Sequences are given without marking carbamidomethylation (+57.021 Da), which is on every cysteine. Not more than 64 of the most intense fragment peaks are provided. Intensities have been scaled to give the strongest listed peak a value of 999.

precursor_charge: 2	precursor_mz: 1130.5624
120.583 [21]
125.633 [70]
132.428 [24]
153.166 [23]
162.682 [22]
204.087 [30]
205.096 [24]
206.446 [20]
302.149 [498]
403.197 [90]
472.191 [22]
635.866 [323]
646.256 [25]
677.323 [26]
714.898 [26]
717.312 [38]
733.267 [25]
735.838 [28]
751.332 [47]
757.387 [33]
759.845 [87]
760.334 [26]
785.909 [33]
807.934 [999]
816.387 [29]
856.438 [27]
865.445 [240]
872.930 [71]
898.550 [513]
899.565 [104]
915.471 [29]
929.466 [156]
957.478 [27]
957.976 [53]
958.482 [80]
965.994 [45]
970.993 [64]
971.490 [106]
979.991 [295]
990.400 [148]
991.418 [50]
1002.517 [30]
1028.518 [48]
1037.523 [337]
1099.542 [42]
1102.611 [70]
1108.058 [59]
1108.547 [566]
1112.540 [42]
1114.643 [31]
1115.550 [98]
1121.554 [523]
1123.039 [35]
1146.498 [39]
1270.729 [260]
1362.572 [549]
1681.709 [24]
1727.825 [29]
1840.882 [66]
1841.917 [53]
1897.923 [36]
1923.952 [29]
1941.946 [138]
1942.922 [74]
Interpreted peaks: 205.096: y1; 302.149: y2; 403.197: y3; 898.550: y7; 1270.729: y10; 635.866: y10++; 807.934: y13++; 865.445: y14++; 958.482: y16++; 990.400: b10; 1146.498: b11; 1362.572: b13; 759.845: b14++; 816.387: b15++; 872.930: b16++; 929.466: b17++; 979.991: b18++; 1028.518: b19++; 856.438: y14-H2O++; 1841.917: y15-NH3; 1897.923: y16-H2O; 751.332: b14-NH3++; 1727.825: b16-NH3; 1840.882: b17-NH3; 1941.946: b18-NH3; 970.993: b18-H2O++; 1121.554: parent-H2O++; 971.490: b18-H2O++ isotope
Putative peptide: SAVSGEDTQDRTDRLLLTPW [very high]
Modifications: none
Cleavages seen: 12 of 19
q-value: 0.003
Protein match: Eukaryotic translation initiation factor 3 subunit A (EIF3A, Q14152)
Protein positions: 130-149
Species: Homo sapiens
Order taken from the database: S1-S4, G5-E6, T8-D10, T12-D13

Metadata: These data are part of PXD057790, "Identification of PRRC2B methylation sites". The sample under study is from Homo sapiens. Anti-HA immunoprecipitation from HEK 293T cells; S-trap digestion with chymotrypsin, reduction and alkylation, Oasis HLB cleanup; nanoAcquity nanoLC on Q Exactive Plus, DDA Top10; Proteome Discoverer search for arginine methylation. Recorded for this sample: strain: HEK 293T; extract: chymotrypsin digest. The enzyme used for digestion was chymotrypsin. Peptides were fragmented with HCD.